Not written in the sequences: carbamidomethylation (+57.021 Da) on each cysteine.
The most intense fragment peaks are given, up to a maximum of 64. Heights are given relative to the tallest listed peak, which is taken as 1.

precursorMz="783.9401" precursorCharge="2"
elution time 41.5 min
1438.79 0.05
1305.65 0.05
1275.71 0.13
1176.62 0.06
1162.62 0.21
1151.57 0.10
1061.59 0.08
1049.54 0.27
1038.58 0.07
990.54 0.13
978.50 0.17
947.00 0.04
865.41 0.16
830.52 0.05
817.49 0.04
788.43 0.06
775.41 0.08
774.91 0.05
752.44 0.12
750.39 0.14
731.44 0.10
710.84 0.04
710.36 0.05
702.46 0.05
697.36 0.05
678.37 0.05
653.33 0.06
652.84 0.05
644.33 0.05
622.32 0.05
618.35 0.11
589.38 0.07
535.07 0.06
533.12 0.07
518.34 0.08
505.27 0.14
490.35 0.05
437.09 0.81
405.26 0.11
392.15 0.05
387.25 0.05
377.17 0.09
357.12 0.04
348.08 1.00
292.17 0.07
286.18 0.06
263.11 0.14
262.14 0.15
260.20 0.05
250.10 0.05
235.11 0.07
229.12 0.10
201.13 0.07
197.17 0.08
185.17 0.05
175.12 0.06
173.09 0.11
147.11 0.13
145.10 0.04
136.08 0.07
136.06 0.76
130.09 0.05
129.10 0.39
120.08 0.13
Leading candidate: KYILAIDQGTTSTR
Reliability: tentative
Other contenders: KYILALDQGTTSTR, tentative
The sequence fits with Ile and with Leu.
Fragment ions, assuming the first:
136.08	imm Y
175.12	y1
292.17	b2
387.25	b3-H2O
405.26	b3
490.35	a4
518.34	b4
589.38	b5
622.32	y6
702.46	b6
750.39	y7
817.49	b7
865.41	y8
978.50	y9
1049.54	y10
1162.62	y11
1275.71	y12
1438.79	y13
Probable co-eluting peptide: FDENACVIIKDDK (2+, m/z 783.89): y1 147.11, y2 262.14, b2 263.11, y3 377.17, b3 392.15, y4 505.27, y5 618.35, y6 731.44, y8 990.54, y9 1061.59

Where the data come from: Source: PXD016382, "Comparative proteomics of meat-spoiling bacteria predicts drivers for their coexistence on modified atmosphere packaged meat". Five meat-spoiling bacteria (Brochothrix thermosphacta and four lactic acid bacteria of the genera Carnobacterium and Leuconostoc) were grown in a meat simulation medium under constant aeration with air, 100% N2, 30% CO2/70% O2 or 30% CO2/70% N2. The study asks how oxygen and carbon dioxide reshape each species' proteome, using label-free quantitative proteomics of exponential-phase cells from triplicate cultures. Recorded for this sample: material: bacterial cells; medium: meat simulation medium; time: exponential growth phase. The digest was prepared with trypsin. Spectra were recorded on Q Exactive HF-X using HCD fragmentation.